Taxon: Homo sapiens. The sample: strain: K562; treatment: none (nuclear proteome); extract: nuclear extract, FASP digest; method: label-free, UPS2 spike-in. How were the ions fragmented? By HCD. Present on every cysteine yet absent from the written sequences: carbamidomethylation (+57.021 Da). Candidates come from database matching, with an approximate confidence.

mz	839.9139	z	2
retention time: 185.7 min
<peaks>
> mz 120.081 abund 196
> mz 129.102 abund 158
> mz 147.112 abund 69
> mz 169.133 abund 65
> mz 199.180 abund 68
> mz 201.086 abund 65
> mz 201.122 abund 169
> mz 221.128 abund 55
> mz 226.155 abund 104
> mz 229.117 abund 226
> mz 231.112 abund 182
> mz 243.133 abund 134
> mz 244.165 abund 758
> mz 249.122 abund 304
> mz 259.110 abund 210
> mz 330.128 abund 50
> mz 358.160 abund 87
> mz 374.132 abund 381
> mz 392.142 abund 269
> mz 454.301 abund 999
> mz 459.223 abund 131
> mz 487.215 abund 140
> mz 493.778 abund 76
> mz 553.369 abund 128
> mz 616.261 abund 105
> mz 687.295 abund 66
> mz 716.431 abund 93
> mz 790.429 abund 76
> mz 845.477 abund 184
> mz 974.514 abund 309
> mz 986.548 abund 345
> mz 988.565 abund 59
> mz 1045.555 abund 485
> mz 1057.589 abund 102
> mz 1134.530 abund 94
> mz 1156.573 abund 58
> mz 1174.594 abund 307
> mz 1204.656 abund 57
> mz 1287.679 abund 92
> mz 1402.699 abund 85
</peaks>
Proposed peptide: EFDLEAEEYVPLPK
Match confidence: high
Close rivals: n/a
PTMs: none
Molecular formula: C78H115N15O26
Monoisotopic mass: 1677.8138 Da
Precursor error: -0.3 ppm
Share of listed intensity explained: 82%
Bond coverage: 11 of 13
Species: Homo sapiens
Observed mass: 1677.813 Da
Residues the ladder does not order: E1-F2, P11-L12
Explained peaks: 147.112 y1+, 244.165 y2+, 454.301 y4+, 553.369 y5+, 716.431 y6+, 845.477 y7+, 974.514 y8+, 1045.555 y9+, 1174.594 y10+, 1287.679 y11+, 1402.699 y12+, 392.142 b3+, 129.102 y1-H2O+, 226.155 y2-H2O+, 259.110 b2-H2O+, 374.132 b3-H2O+, 487.215 b4-H2O+, 616.261 b5-H2O+, 687.295 b6-H2O+, 249.122 a2+, 201.086 EA internal, 201.122 DL-CO internal, 229.117 DL internal, 243.133 LE internal, 330.128 EAE internal, 358.160 DLE internal, 120.081 imm F